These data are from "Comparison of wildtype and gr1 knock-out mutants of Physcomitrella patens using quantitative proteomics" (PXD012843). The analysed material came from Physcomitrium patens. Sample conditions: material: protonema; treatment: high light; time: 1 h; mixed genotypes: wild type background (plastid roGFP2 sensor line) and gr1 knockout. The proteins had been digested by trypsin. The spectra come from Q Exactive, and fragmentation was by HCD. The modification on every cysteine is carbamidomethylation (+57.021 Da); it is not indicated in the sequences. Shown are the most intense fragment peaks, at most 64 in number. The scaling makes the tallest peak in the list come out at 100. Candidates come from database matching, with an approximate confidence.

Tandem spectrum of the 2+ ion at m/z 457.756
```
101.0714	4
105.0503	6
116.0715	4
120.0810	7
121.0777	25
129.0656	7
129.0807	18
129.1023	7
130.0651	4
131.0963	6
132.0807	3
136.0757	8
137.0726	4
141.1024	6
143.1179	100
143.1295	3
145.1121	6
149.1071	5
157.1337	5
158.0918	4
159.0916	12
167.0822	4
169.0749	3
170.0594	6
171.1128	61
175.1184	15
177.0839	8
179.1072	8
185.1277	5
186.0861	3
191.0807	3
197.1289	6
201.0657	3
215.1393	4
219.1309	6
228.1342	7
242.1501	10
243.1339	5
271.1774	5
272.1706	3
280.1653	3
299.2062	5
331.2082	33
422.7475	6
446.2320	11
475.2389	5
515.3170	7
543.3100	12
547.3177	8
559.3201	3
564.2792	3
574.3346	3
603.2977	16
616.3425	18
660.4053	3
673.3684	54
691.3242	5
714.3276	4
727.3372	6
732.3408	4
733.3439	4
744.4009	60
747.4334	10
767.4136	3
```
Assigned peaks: 175.1184 (y1 +R), 331.2082 (y3 +GV), 446.2320 (y4 +D), 559.3201 (y5 +L), 280.1653 (y5^2), 616.3425 (y6 +G), 673.3684 (y7 +G), 744.4009 (y8 +A), 171.1128 (b2 +GL), 242.1501 (b3 +A), 158.0918 (y1-17), 143.1179 (a2), 101.0714 (int AG-28), 129.0656 (int AG), 157.1337 (int LA-28), 185.1277 (int LA), 186.0861 (int AGG), 228.1342 (int GGL)
Leading candidate: GLAGGLDGVR
Assignment confidence: 99%
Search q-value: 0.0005 | Observed mass: 913.497 Da
Probably mixed in: KVSDLPEGANWR/3 at m/z 457.91, with 475.2389 (y3), 543.3100 (b5), 603.2977 (y5), 732.3408 (y6)